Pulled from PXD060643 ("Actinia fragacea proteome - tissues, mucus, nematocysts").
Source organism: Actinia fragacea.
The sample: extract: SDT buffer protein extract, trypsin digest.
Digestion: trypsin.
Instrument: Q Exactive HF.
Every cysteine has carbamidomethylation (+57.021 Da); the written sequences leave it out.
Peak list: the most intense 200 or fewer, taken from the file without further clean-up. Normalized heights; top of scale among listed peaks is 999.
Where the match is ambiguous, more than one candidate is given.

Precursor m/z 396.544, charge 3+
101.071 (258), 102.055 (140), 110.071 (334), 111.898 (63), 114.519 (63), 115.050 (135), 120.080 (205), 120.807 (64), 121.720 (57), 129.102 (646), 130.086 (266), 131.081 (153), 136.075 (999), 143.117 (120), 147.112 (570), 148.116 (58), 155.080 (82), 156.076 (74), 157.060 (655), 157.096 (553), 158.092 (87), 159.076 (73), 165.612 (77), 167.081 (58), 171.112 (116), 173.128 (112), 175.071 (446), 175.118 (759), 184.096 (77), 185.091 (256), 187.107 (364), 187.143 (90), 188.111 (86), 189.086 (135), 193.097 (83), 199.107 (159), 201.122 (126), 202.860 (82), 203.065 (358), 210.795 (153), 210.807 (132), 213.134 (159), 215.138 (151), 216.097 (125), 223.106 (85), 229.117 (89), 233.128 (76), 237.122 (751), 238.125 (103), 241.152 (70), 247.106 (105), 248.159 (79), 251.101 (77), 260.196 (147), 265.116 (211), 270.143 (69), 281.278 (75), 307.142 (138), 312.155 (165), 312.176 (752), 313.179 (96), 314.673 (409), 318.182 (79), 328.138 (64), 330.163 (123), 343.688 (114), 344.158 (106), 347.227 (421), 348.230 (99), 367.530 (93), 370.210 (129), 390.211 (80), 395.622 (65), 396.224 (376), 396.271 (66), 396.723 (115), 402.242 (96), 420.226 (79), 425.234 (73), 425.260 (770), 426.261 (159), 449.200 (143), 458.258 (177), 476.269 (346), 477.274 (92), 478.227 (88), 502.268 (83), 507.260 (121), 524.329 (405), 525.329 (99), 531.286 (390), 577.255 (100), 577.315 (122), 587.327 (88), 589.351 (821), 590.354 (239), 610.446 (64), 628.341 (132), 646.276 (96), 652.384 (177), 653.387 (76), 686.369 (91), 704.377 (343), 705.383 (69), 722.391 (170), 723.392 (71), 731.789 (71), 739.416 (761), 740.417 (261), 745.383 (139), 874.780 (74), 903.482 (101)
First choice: SPTYSQVIHR - 99%
Chemical formula: C52H82N16O16; Calculated mass: 1186.6095 Da; Share of listed intensity explained: 36%; Cleavages seen: 8 of 9; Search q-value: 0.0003; Protein: Methanethiol oxidase (LOC116301526, A0A6P8IIG1); Location: 61-70; Neutral mass: 1186.610 Da
Fragment assignments: 175.12 = y1 | 312.18 = y2 | 425.26 = y3 | 213.13 = y3^2 | 524.33 = y4 | 652.38 = y5 | 739.42 = y6 | 370.21 = y6^2 | 502.27 = y8^2 | 367.53 = y9^3 | 185.09 = b2 | 449.20 = b4 | 158.09 = y1-NH3 | 318.18 = y5-NH3^2 | 722.39 = y6-NH3 | 167.08 = b2-H2O | 646.28 = b6-H2O | 157.10 = a2 | 478.23 = internal YSQV | 577.26 = internal PTYSQ | 101.07 = imm Q | 110.07 = imm H | 136.08 = imm Y | 313.18 = y2 iso1 | 426.26 = y3 iso1 | 525.33 = y4 iso1 | 653.39 = y5 iso1 | 723.39 = y6-NH3 iso1 | 740.42 = y6 iso1